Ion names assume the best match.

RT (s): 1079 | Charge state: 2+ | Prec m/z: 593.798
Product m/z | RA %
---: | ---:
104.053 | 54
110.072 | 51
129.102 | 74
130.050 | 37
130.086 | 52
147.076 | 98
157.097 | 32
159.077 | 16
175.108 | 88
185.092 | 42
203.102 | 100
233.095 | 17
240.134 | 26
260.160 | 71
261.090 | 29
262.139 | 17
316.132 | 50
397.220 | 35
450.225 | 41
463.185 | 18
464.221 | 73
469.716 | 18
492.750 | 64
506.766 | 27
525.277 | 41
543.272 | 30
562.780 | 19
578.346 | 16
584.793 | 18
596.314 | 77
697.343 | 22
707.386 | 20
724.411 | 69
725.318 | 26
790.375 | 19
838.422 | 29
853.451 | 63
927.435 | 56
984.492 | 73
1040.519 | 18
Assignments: 147.076 [y1] | 260.160 [y2] | 397.220 [y3] | 525.277 [y5] | 596.314 [y6] | 724.411 [y7] | 853.451 [y8] | 984.492 [y9] | 492.750 [y9^2+] | 543.272 [y10^2+] | 203.102 [b2] | 463.185 [b4] | 790.375 [b8] | 927.435 [b9] | 464.221 [b9^2+] | 1040.519 [b10] | 130.050 [y1-NH3] | 707.386 [y7-NH3] | 185.092 [b2-H2O] | 316.132 [b3-H2O] | 175.108 [a2] | 584.793 [precursor-H2O^2+] | 233.095 [TM internal] | 261.090 [ME internal] | 104.053 [imm. M] | 110.072 [imm. H]
Interpretation: TTMEKAGAHLQ
Confidence: 99%
Competing matches: n/a
Modifications: none
Monoisotopic mass: 1185.5812 Da
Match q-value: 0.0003
Protein match: Glyceraldehyde-3-phosphate dehydrogenase (GAPDH, P04406)
Location: 103-113
Measured neutral mass: 1185.581 Da
Order not fixed by the main ion series: G7-A8

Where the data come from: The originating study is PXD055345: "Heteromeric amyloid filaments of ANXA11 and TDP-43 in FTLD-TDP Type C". Species of origin: Homo sapiens. The peptides result from digestion with chymotrypsin. Measured on Q Exactive Plus (HCD).